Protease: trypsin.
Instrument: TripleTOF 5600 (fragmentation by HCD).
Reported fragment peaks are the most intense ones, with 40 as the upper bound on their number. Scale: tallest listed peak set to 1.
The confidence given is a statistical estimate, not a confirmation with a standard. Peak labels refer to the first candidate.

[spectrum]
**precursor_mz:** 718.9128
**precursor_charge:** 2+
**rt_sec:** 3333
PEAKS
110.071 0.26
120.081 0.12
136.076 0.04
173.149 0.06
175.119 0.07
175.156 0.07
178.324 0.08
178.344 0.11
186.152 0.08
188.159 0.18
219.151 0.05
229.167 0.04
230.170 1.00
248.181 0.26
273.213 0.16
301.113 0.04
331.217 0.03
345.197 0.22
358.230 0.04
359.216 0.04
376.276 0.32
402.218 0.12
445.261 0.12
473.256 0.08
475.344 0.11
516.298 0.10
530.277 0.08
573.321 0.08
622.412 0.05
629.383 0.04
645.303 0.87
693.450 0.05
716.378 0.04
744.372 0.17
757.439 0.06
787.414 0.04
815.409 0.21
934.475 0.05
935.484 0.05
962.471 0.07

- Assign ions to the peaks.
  {"y1+ +K(tmt)": 376.276, "y2+ +V": 475.344, "y3+ +F": 622.412, "y4+ +A": 693.450, "b1+ +(tmt)-D": 345.197, "b2+ +G": 402.218, "b3+ +A": 473.256, "b4+ +G": 530.277, "b5+ +D": 645.303, "b6+ +V": 744.372, "b7+ +A": 815.409, "b8+ +F": 962.471, "a3+": 445.261, "a6+": 716.378, "a7+": 787.414, "int GAGD": 301.113, "imm. F": 120.081, "tag ion": 230.170}

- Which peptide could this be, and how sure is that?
  1. (tmt)-DGAGDVAFVK(tmt)	confident

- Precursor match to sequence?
  With a calculated m/z of 718.9111, the error comes to +2.3 ppm.

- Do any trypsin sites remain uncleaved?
  None.

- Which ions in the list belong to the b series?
  b1, b2, b3, b4, b5, b6, b7 and b8.